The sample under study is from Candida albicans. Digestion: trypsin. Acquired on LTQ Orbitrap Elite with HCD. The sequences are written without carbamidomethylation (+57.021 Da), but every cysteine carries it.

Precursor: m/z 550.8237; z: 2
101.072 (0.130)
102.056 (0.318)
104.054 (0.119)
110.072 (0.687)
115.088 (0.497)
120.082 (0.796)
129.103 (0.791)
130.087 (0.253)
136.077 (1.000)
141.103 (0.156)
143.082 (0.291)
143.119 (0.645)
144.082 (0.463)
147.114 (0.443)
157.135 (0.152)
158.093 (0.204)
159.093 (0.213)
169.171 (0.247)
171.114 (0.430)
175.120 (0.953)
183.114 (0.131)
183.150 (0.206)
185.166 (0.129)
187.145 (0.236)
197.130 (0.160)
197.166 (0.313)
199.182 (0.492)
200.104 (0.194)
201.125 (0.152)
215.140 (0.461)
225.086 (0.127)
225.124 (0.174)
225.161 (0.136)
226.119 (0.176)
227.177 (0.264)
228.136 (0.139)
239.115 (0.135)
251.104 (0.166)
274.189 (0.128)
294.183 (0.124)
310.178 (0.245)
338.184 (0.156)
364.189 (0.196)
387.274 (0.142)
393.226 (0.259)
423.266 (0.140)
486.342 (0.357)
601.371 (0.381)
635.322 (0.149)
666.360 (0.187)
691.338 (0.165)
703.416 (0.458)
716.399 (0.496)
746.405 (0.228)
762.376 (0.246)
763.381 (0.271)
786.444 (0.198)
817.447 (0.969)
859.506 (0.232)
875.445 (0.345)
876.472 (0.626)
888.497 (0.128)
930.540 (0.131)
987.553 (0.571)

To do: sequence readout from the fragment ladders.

The 2+ precursor at m/z 550.8237 corresponds to a neutral mass of 1099.633 Da.

y ions in order from the C-terminus, measured from water plus a proton (19.018):
y1 175.120: +156.102 = R
y2 274.189: +99.069 = V
y3 387.274: +113.085 = L/I
y4 486.342: +99.068 = V
y5 601.371: +115.029 = D
y6 716.399: +115.028 = D
y7 817.447: +101.048 = T
y8 930.540: +113.093 = L/I
y9 987.553: +57.013 = G
From the last y ion to the intact peptide (MH+): 113.09 = L/I

The matched sequence, LGLTDDVIVR, has a theoretical mass of 1099.624 Da. Telling L from I takes more than these masses.

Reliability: very high
Labelled peaks:
* 817.447 = y7+
* 175.120 = y1+
* 143.119 = a2+
* 987.553 = y9+
* 716.399 = y6+
* 171.114 = b2+
* 601.371 = y5+
* 486.342 = y4+
* 158.093 = y1-NH3+
* 387.274 = y3+
* 930.540 = y8+
* 274.189 = y2+